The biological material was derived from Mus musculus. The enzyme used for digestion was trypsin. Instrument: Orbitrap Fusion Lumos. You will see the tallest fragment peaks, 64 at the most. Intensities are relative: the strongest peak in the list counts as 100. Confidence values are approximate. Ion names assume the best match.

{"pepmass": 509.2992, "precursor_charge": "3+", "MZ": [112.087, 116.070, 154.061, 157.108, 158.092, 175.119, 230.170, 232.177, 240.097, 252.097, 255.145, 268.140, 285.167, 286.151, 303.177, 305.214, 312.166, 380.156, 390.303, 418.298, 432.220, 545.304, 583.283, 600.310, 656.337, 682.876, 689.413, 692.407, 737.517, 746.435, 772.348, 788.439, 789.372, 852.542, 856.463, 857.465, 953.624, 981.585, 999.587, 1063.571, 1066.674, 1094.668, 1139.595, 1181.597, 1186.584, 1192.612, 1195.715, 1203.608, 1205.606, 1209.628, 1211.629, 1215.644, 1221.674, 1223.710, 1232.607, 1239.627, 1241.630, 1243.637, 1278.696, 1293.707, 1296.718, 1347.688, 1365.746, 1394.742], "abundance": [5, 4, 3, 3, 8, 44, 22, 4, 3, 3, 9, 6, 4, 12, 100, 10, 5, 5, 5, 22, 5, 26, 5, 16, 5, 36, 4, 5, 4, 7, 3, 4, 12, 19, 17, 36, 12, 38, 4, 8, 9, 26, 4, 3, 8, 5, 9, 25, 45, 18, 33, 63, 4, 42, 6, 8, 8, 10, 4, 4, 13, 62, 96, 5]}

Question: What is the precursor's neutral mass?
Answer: 1524.876 Da, from (m/z − 1.00728) × 3.

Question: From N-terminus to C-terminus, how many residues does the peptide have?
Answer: The peptide is 7 residues long.

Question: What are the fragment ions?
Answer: y1 = 175.12; y2 = 303.18; y3 = 432.22; y4 = 545.30; y6 = 789.37; b1 = 737.52; b2 = 852.54; b3 = 981.59; b4 = 1094.67; b5 = 1223.71; y1-H2O = 157.11; y1-NH3 = 158.09; y2-H2O = 285.17; y2-NH3 = 286.15; y5-H2O = 656.34; y6-NH3 = 772.35; a4 = 1066.67; a5 = 1195.72; Imm-R-NH3 = 112.09; whole tag = 305.21

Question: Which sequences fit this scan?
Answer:
#1 (tmtpro)-K(tmtpro)DELEQR (prob. 99%)